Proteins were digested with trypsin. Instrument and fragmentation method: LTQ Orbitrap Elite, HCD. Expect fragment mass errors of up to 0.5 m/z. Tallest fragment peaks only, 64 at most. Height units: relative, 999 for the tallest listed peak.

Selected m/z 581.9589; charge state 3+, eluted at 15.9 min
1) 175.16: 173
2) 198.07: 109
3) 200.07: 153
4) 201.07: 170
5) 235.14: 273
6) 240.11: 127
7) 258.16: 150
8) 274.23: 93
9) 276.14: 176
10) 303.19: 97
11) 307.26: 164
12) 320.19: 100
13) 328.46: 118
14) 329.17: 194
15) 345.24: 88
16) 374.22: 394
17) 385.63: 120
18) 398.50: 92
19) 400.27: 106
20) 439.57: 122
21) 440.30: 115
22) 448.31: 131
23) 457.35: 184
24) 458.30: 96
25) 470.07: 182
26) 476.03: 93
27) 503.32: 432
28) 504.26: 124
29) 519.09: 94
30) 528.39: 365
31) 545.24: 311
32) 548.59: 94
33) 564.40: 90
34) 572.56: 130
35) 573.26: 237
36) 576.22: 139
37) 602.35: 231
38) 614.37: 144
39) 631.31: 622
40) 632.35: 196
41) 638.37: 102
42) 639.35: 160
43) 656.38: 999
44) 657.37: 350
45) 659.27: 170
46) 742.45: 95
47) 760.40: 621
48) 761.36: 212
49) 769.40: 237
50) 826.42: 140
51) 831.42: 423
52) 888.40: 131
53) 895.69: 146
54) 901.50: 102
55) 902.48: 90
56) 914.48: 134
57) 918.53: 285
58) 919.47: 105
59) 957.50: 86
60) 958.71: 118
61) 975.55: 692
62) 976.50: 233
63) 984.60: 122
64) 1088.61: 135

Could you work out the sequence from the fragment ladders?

The precursor, m/z 581.9589 with charge state 3+, has neutral mass 1742.855 Da.

y ladder from the C-terminus, baseline water + proton = 19.018:
y1 175.16: +156.14 = R
y2 303.19: +128.03 = K/Q
y3 374.22: +71.03 = A
y4 503.32: +129.10 = E
y5 631.31: +127.99 = K/Q
y6 760.40: +129.09 = E
y7 831.42: +71.02 = A
y8 918.53: +87.11 = S
y9 975.55: +57.02 = G
y10 1088.61: +113.06 = L/I
From the last y ion to the whole peptide (MH+): 655.25 = a gap of unknown composition

b series read N-terminus first; origin at a proton (1.007):
b(n) 528.39: +527.38 = a gap of unknown composition
b(n) 656.38: +127.99 = K/Q
b(n) 769.40: +113.02 = L/I
b(n) 826.42: +57.02 = G
b(n) 984.60: +158.18 = possibly A + S, or G + T (order not shown)

So far the sequence reads [gap 527.38](K/Q)LGSAE(K/Q)EA(K/Q)R, with masses in place of the unread parts. L = Leu or Ile.

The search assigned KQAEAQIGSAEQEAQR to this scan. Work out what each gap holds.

- KQAEA: calculated 527.270, observed 527.38
Calculated mass 1742.855 Da; observed 1742.855 Da.

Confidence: very strong
Annotation: 175.16 y1 | 303.19 y2 | 374.22 y3 | 440.30 b4-NH3 | 448.31 b9-H2O^2 | 457.35 b4 or b9^2 | 503.32 y4 | 504.26 y4 13C | 528.39 b5 | 545.24 y10^2 | 576.22 prec-H2O^3 | 614.37 y5-NH3 | 631.31 y5 | 632.35 y5 13C | 638.37 b6-H2O | 639.35 b6-NH3 | 656.38 b6 | 657.37 b6 13C | 760.40 y6 | 761.36 y6 13C | 769.40 b7 | 826.42 b8 | 831.42 y7 | 918.53 y8 | 919.47 y8 13C | 975.55 y9 | 976.50 y9 13C | 984.60 b10 | 1088.61 y10